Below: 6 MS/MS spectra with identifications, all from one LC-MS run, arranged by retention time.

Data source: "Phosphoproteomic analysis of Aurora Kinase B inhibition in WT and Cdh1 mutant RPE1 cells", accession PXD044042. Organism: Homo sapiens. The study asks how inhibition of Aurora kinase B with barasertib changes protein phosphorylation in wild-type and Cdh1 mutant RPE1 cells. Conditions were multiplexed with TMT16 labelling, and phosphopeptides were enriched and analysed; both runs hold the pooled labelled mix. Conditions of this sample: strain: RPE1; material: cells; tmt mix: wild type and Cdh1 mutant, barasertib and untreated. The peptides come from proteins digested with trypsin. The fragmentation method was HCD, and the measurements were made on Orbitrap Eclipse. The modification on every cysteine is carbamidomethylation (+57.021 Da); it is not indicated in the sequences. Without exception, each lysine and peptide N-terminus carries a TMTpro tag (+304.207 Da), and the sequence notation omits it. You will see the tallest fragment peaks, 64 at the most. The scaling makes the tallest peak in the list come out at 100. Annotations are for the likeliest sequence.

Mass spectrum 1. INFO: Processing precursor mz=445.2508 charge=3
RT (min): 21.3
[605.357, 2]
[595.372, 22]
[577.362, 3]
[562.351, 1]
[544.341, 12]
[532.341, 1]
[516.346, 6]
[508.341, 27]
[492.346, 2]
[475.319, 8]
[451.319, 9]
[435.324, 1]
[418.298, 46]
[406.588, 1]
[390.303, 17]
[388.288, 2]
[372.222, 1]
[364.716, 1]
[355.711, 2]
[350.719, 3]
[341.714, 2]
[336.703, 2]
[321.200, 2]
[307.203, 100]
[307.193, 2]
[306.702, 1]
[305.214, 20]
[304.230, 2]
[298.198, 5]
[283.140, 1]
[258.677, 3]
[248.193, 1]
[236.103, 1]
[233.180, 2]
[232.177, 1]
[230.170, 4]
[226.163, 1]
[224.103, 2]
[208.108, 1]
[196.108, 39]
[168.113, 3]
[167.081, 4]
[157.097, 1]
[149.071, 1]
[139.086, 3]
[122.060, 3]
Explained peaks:
y1 451.32
y1^2+ 226.16
y2 508.34
y3 595.37
b1 418.30
b2 475.32
y3-H2O 577.36
b3-H3PO4 544.34
a1 390.30
cleaved tag 305.21
Ranking:
1. LGS[Phospho]PSGK 98%

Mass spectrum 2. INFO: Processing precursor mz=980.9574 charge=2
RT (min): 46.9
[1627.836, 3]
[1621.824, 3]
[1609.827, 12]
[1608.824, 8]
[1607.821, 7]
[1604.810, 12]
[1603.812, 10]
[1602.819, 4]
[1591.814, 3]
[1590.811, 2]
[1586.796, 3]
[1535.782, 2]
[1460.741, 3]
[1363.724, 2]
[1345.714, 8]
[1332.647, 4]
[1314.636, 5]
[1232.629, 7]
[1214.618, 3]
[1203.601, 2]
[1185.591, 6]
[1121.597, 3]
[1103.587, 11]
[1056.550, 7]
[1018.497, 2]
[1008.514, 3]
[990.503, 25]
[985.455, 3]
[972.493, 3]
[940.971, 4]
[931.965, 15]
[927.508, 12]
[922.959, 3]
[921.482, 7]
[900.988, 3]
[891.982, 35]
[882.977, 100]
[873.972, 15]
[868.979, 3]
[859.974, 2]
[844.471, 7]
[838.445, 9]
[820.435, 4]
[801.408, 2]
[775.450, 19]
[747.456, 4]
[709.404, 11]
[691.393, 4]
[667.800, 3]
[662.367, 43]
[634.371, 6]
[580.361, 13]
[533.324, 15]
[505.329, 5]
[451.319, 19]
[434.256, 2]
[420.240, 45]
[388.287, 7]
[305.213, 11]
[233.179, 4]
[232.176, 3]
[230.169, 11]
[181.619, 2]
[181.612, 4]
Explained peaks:
y1 451.32
y2 580.36
y3 709.40
y4 838.45
b1 420.24
b2 533.32
b3 662.37
b4 775.45
y3-H2O 691.39
y4-H2O 820.44
y5-H3PO4 921.48
b5-H3PO4 844.47
a2 505.33
a3 634.37
a4 747.46
p-H3PO4^2+ 931.97
cleaved tag 305.21
Ranking:
1. DIEIS[Phospho]T[Phospho]EEEK 99%

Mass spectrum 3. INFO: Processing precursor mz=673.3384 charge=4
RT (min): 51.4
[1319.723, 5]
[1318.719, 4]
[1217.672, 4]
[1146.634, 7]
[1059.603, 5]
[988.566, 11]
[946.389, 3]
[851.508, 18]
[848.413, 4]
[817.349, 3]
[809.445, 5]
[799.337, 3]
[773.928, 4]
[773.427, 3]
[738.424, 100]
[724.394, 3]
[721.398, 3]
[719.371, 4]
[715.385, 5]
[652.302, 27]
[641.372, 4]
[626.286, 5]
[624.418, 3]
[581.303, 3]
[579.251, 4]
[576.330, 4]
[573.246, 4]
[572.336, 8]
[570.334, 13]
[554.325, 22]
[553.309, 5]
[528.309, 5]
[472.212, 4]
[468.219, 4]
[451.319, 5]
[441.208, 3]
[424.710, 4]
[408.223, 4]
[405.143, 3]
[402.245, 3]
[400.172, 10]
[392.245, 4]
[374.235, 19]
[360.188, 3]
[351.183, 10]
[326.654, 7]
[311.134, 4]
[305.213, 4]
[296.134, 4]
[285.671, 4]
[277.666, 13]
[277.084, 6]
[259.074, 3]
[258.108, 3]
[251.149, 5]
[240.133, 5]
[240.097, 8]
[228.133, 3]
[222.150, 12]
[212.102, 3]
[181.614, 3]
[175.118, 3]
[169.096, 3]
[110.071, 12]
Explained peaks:
y1 175.12
y4 402.25
y6 570.33
y6^2+ 285.67
y7 641.37
y8 738.42
y9 851.51
y10 988.57
y11 1059.60
y12 1146.63
y13 1217.67
y14 1318.72
y16^2+ 773.43
b1 472.21
b4 817.35
b5 946.39
y6-NH3 553.31
y8-NH3 721.40
y15-NH3^2+ 715.39
b3-H3PO4 572.34
b3-H2O 652.30
b4-H3PO4 719.37
b4-H2O 799.34
b5-H3PO4 848.41
int. PA 169.10
int. VQ 228.13
int. EQ-H2O 240.10
int. APA 240.13
int. HL 251.15
int. EQ 258.11
int. M[Oxidation]E-H2O 259.07
int. M[Oxidation]E 277.08
int. SAH 296.13
int. M[Oxidation]EQ 405.14
int. PAPAA 408.22
immonium H 110.07
cleaved tag 305.21
y16^2+ 13C 773.93
y14 13C 1319.72
Ranking:
1. S[Phospho]PTM[Oxidation]EQAVQTASAHLPAPAAVGR 98%

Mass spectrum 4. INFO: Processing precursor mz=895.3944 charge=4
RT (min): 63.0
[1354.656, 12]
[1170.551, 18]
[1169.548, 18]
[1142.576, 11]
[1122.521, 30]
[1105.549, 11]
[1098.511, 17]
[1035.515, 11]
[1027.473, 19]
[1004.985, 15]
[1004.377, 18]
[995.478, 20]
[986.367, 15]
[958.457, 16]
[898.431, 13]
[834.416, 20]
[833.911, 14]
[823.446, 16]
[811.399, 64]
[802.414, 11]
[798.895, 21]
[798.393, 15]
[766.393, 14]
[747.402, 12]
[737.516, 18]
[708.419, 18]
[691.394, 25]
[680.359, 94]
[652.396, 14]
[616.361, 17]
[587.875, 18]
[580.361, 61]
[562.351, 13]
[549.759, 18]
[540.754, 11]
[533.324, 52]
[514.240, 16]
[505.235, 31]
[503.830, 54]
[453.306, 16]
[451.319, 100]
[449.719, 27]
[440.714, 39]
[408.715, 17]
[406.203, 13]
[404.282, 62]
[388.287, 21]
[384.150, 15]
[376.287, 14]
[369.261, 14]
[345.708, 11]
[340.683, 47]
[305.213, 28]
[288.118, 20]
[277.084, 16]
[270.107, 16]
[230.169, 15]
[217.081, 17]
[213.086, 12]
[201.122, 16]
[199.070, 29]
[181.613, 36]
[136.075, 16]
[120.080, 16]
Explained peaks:
y1 451.32
y2 580.36
y3 708.42
y4 823.45
b1 404.28
b2 533.32
b3 680.36
b4 811.40
b5 898.43
b6 1027.47
b7 1098.51
b8 1169.55
y2-H2O 562.35
y3-NH3 691.39
y3-H2O^2+ 345.71
y7-H3PO4 1122.52
b3-CH4SO 616.36
b4-CH4SO 747.40
b8-CH4SO 1105.55
a1 376.29
int. SE-H2O 199.07
int. SE 217.08
int. SEA-H2O 270.11
int. EM[Oxidation] 277.08
int. SEA 288.12
immonium Y 136.08
cleaved tag 305.21
b8 13C 1170.55
Ranking:
1. VEM[Oxidation]MSEAALNGNGDDLNNYDS[Phospho]DDQEK 95%

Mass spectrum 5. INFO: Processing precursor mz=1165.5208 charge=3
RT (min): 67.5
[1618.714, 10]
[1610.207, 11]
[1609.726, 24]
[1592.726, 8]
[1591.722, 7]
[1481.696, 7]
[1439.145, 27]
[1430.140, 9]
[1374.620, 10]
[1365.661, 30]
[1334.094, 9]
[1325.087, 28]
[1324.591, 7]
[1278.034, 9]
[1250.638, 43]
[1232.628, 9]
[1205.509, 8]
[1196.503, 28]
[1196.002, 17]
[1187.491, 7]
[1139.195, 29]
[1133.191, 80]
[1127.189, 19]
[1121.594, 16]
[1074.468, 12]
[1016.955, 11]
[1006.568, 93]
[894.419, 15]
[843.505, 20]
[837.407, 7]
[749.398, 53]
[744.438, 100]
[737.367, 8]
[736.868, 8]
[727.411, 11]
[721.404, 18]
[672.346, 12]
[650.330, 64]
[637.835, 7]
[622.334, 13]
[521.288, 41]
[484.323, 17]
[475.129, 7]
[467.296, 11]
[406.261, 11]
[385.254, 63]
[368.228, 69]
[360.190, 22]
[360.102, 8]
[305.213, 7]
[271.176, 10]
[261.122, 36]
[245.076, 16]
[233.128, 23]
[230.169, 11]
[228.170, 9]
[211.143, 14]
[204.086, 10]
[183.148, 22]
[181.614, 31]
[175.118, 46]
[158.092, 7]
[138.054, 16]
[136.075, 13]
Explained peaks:
y1 175.12
y3 385.25
y4 484.32
y6 744.44
y7 843.51
y8 1006.57
y9 1121.59
y10 1250.64
y11 1365.66
y13 1609.73
b1 406.26
b2 521.29
b3 650.33
b4 749.40
b10^2+ 637.84
y1-NH3 158.09
y2-NH3 271.18
y3-NH3 368.23
y4-NH3 467.30
y6-NH3 727.41
y10-H2O 1232.63
y13-H2O 1591.72
y24-H3PO4^2+ 1324.59
b11-H3PO4^2+ 672.35
b12-H3PO4^2+ 736.87
b15-H3PO4^2+ 894.42
b20-H3PO4^2+ 1196.00
a3 622.33
a4 721.40
int. PL-CO 183.15
int. PL 211.14
int. PY-CO 233.13
int. DE 245.08
int. PY 261.12
int. DED 360.10
int. YVP 360.19
int. DEDD 475.13
immonium Y 136.08
cleaved tag 305.21
b12-H3PO4^2+ 13C 737.37
b20-H3PO4^2+ 13C 1196.50
y13-H2O 13C 1592.73
Ranking:
1. TDEVPAGGSRS[Phospho]EAEDEDDEDYVPYVPLR 90%
2. TDEVPAGGS[Phospho]RSEAEDEDDEDYVPYVPLR 5%

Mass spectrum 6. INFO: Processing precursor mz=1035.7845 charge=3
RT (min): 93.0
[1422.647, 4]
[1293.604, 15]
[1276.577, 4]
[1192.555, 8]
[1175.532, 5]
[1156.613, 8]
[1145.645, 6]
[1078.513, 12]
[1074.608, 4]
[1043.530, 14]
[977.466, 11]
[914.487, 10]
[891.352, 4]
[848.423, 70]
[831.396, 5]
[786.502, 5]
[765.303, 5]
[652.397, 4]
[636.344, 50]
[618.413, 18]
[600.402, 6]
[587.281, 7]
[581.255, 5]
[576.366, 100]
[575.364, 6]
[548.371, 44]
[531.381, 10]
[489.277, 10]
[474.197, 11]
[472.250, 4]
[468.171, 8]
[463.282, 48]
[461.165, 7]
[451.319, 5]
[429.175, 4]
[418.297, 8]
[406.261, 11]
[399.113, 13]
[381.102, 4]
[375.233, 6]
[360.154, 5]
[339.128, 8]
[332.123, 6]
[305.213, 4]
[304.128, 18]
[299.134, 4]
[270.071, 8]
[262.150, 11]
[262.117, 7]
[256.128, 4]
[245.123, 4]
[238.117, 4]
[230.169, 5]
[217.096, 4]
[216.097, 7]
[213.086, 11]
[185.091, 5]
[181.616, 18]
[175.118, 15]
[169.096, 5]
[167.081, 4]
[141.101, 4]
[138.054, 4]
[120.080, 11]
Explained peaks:
y1 175.12
y2 262.15
y3 375.23
y4 489.28
y5 636.34
y7 848.42
y8 977.47
y9 1078.51
y10 1192.56
y11 1293.60
y12 1422.65
b1 406.26
b2 463.28
b3 576.37
y2-NH3 245.12
y4-NH3 472.25
y7-NH3 831.40
y10-NH3 1175.53
y11-NH3 1276.58
b7-H3PO4 914.49
b8-H3PO4 1043.53
b9-H3PO4 1156.61
a3 548.37
int. PD-CO 185.09
int. PD 213.09
int. TN 216.10
int. FN 262.12
int. PDF 360.15
int. PDFN 474.20
int. PDFNI 587.28
immonium F 120.08
cleaved tag 305.21
Ranking:
1. TGIPS[Phospho]GDELDS[Phospho]FETNTEPDFNISR 99%